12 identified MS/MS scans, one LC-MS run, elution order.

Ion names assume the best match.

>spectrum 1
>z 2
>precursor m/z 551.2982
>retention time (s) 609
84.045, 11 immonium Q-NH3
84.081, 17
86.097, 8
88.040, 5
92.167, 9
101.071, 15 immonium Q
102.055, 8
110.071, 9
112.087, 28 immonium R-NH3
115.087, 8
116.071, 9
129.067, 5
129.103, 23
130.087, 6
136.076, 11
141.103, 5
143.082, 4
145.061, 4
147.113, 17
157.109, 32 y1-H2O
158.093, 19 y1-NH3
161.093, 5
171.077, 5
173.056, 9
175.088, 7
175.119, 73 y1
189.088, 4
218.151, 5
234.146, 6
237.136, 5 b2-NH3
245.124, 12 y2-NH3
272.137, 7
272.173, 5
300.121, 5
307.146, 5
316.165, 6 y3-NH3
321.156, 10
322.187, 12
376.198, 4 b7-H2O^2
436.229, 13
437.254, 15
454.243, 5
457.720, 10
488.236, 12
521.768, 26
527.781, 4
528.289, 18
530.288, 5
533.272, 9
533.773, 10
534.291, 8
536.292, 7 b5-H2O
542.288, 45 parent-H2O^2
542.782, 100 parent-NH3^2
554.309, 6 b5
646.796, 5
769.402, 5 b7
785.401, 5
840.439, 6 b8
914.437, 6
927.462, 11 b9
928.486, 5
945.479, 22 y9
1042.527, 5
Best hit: RPSNVSQASR
Reliability: near certain
PTMs: none
Share of listed intensity explained: 51%
Neutral mass: 1100.582 Da
Residues whose order the peaks leave open: P2-V5, S6-Q7

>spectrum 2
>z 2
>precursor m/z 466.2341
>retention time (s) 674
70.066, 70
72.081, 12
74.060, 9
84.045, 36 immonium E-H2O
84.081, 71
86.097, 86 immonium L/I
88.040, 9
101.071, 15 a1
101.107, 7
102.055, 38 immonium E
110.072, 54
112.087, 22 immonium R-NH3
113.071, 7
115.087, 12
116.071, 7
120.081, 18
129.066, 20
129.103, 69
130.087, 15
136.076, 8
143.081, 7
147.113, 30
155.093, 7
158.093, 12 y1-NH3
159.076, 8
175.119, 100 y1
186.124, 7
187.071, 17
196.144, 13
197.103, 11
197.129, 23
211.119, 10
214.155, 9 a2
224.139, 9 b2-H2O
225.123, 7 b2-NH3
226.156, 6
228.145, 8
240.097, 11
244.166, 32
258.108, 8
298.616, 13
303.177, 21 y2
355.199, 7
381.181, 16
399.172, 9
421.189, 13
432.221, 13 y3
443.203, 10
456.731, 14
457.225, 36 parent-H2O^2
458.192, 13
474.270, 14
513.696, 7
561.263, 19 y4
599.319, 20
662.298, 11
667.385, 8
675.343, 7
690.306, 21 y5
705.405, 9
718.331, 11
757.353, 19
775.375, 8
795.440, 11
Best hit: QLEEEQR
Reliability: very likely
PTMs: none
Share of listed intensity explained: 35%
Neutral mass: 930.454 Da
Residues whose order the peaks leave open: Q1-L2

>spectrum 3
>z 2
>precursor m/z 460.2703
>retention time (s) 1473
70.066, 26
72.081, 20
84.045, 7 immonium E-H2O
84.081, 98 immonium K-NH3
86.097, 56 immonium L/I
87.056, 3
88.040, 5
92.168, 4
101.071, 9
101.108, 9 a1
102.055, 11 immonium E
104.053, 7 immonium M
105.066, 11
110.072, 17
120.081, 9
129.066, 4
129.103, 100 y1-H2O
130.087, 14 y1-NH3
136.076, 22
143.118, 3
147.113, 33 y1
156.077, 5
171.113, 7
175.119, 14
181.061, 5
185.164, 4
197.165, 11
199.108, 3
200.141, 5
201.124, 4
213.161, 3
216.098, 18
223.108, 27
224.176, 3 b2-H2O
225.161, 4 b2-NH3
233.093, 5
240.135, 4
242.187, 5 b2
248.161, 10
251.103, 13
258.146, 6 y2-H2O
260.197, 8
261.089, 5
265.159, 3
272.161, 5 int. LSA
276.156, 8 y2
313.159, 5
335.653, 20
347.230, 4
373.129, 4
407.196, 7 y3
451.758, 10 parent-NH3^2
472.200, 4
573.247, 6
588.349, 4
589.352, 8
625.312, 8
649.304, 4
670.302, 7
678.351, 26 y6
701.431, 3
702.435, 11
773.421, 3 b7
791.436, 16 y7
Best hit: KLSAIMEK
Reliability: near certain
PTMs: none
Share of listed intensity explained: 53%
Neutral mass: 918.526 Da
Residues whose order the peaks leave open: S3-I5

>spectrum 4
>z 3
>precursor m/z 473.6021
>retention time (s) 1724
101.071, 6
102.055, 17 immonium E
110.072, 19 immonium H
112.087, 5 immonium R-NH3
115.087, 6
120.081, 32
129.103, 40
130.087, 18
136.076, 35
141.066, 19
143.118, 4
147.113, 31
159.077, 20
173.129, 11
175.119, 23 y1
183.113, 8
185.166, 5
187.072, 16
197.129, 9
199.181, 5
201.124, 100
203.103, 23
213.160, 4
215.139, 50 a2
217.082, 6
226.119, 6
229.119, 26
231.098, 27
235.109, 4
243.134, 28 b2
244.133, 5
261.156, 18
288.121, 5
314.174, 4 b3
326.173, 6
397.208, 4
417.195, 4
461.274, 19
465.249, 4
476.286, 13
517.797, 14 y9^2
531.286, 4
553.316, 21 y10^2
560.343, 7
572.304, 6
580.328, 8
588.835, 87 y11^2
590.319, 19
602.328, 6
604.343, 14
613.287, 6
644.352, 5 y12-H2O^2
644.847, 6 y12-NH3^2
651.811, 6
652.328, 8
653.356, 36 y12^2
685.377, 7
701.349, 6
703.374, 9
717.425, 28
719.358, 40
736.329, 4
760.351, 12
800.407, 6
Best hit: LEAASLAHRPTPR
Reliability: near certain
PTMs: none
Share of listed intensity explained: 30%
Neutral mass: 1417.784 Da
Residues whose order the peaks leave open: S5-P12

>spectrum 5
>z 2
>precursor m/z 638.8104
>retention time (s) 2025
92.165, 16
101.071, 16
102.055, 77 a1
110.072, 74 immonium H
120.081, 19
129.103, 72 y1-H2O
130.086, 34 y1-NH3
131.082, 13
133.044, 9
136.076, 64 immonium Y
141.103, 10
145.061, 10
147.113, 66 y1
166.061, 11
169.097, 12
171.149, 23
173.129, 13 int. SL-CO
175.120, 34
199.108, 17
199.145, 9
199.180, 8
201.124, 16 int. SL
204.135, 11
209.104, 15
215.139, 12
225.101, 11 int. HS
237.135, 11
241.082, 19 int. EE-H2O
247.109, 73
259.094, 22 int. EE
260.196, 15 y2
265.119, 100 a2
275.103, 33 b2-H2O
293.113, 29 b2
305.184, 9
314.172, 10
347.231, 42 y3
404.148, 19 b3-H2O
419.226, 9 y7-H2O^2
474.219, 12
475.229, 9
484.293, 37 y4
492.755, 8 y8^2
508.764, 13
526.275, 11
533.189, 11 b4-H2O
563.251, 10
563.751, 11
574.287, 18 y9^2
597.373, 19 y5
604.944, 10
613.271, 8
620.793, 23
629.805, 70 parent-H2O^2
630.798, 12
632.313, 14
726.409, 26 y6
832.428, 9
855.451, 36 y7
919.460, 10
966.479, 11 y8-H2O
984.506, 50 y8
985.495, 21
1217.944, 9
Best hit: EYEEEIHSLK
Reliability: near certain
PTMs: none
Share of listed intensity explained: 65%
Neutral mass: 1275.606 Da
Residues whose order the peaks leave open: none

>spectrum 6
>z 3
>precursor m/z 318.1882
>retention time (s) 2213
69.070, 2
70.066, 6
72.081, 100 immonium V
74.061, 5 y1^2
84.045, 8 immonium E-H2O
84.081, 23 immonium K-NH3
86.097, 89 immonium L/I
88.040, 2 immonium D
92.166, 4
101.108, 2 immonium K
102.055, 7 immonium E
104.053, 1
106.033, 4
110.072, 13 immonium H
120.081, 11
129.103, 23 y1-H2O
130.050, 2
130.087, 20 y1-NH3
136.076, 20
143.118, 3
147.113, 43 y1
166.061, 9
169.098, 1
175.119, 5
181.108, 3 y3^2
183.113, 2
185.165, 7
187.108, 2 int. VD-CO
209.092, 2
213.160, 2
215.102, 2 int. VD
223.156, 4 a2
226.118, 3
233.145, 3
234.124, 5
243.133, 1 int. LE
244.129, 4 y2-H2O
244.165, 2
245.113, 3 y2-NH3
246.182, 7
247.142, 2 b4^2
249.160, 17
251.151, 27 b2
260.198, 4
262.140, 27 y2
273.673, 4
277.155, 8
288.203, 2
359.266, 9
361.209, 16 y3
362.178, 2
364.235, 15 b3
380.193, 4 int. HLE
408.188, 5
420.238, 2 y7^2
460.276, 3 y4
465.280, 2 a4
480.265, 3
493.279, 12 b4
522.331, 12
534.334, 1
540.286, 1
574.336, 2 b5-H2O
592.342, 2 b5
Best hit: IHLEVVDK
Reliability: near certain
PTMs: none
Share of listed intensity explained: 74%
Neutral mass: 951.543 Da
Residues whose order the peaks leave open: none

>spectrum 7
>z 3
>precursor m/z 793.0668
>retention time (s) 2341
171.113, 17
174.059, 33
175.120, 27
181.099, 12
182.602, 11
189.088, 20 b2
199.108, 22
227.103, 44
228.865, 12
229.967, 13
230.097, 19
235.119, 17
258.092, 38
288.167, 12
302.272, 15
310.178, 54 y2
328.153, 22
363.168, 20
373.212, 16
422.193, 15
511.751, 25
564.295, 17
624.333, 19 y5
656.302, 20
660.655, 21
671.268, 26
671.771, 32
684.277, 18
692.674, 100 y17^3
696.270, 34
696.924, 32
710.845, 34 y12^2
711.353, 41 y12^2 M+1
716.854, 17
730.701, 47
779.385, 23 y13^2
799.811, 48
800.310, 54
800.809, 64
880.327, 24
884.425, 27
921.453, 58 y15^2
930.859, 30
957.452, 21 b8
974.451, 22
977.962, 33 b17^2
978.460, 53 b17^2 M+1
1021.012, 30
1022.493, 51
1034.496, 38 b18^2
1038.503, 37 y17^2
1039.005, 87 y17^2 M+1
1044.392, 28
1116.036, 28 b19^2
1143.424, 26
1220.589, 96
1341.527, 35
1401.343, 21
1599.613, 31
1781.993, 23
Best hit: TSLPHFHHPETTRPDSNIYK
Reliability: very likely
PTMs: none
Share of listed intensity explained: 34%
Neutral mass: 2376.179 Da
Residues whose order the peaks leave open: T1-S2, P4-H5, F6-H7, P9-D15, S16-N17

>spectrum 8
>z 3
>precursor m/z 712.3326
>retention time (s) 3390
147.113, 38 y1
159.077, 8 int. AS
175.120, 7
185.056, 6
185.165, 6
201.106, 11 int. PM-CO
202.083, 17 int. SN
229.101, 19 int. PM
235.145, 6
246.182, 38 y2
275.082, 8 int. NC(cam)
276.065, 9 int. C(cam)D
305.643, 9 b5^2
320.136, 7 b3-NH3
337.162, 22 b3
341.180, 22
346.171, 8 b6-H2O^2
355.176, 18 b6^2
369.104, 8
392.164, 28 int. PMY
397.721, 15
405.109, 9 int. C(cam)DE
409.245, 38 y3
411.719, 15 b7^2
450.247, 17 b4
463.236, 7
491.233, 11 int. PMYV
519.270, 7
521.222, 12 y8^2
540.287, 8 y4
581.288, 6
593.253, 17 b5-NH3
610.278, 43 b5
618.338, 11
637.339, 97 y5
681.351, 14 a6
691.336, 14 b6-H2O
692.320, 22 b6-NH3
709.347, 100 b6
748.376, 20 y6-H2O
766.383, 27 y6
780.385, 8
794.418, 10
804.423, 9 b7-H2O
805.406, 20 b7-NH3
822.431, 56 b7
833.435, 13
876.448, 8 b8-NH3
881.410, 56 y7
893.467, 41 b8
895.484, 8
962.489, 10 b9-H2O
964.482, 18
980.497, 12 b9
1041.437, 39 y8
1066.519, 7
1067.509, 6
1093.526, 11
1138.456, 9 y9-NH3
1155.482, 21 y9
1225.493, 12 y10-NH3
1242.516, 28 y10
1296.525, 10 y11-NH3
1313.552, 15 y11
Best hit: QAHLC(cam)VLASNC(cam)DEPMYVK
Reliability: near certain
PTMs: carbamidomethylation on C5 and carbamidomethylation on C11
Share of listed intensity explained: 85%
Neutral mass: 2133.976 Da
Residues whose order the peaks leave open: Q1-H3

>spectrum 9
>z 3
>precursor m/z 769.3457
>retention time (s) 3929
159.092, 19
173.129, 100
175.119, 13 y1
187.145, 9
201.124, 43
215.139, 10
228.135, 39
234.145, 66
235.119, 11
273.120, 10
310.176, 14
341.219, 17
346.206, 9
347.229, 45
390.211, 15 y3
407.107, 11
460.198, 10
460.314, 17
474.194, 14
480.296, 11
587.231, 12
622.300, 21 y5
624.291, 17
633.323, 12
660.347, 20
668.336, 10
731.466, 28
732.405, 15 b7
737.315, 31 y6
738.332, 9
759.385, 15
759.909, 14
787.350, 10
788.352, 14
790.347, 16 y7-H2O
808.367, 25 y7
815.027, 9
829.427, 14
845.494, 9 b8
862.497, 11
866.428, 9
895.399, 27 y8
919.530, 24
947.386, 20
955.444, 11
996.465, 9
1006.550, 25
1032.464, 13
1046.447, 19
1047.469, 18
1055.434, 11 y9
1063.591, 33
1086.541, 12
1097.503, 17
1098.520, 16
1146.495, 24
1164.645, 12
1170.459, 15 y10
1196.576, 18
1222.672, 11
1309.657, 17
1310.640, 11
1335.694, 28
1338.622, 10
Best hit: IGDPHLVIC(cam)MDC(cam)SADTMTNR
Reliability: near certain
PTMs: carbamidomethylation on C9 and carbamidomethylation on C12
Share of listed intensity explained: 16%
Neutral mass: 2305.015 Da
Residues whose order the peaks leave open: I1-V7, C9-M10, T16-M17, T18-N19

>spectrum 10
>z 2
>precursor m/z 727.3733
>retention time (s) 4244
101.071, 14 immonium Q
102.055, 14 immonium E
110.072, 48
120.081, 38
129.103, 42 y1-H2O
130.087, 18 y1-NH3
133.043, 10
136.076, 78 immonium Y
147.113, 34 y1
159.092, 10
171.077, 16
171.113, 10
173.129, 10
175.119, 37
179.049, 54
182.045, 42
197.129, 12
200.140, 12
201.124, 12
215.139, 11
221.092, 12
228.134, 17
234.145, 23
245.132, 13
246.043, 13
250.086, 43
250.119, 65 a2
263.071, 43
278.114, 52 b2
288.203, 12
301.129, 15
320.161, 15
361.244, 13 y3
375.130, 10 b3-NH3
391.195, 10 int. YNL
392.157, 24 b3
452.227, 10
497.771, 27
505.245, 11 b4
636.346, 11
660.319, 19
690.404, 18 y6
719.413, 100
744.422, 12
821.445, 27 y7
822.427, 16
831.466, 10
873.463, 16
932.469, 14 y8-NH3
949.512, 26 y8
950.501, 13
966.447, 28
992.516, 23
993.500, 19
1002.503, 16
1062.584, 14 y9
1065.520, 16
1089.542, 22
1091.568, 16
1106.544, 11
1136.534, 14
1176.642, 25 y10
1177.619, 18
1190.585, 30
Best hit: NYNLQMSLETLK
Reliability: near certain
PTMs: none
Share of listed intensity explained: 34%
Neutral mass: 1452.732 Da
Residues whose order the peaks leave open: N1-Y2, S7-E9, T10-L11

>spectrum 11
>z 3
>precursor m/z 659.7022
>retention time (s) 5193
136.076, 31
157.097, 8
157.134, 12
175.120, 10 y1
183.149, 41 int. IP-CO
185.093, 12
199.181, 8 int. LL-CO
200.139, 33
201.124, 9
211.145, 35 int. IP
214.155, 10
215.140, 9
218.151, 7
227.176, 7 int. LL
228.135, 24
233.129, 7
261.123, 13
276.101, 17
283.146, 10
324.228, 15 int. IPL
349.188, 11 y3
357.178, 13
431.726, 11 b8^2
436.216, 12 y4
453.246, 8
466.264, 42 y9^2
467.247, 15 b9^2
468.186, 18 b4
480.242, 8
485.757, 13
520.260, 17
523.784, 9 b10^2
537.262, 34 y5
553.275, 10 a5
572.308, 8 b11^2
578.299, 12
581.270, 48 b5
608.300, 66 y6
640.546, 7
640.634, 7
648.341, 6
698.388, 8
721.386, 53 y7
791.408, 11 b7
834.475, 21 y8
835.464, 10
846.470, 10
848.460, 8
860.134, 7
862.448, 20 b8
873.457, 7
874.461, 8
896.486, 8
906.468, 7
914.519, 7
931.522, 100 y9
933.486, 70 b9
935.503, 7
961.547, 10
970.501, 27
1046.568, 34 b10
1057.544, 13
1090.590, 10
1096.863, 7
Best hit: SQDHIPLAALPLLATSSSR
Reliability: near certain
PTMs: none
Share of listed intensity explained: 61%
Neutral mass: 1976.085 Da
Residues whose order the peaks leave open: S1-H4, P6-L7

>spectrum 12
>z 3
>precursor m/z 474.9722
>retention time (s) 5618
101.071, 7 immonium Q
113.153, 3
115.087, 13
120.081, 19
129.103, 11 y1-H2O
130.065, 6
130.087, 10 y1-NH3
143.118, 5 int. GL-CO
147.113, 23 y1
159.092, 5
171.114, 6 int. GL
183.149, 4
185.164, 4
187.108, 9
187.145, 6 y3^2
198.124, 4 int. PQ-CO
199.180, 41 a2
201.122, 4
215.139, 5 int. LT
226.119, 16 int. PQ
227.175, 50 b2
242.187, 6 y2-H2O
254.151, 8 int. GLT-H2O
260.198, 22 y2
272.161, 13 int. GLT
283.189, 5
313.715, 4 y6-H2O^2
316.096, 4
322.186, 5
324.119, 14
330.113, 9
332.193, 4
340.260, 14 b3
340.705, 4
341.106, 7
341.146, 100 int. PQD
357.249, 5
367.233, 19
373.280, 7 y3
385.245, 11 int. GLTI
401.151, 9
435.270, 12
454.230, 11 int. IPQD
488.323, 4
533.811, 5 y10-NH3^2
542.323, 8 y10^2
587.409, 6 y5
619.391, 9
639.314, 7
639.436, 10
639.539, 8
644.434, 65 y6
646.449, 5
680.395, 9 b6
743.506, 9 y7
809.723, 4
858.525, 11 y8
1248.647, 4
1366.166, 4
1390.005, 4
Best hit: IIIPQDVGLTILK
Reliability: near certain
PTMs: none
Share of listed intensity explained: 69%
Neutral mass: 1421.895 Da
Residues whose order the peaks leave open: P4-Q5, L9-T10

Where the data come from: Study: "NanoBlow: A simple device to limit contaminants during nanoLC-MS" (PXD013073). The analysed material came from Mus musculus. Sample conditions: material: brain tryptic digest; dose: 100 ng peptide injected. Digestion: trypsin. Fragmentation was carried out by HCD, with Q Exactive as the instrument.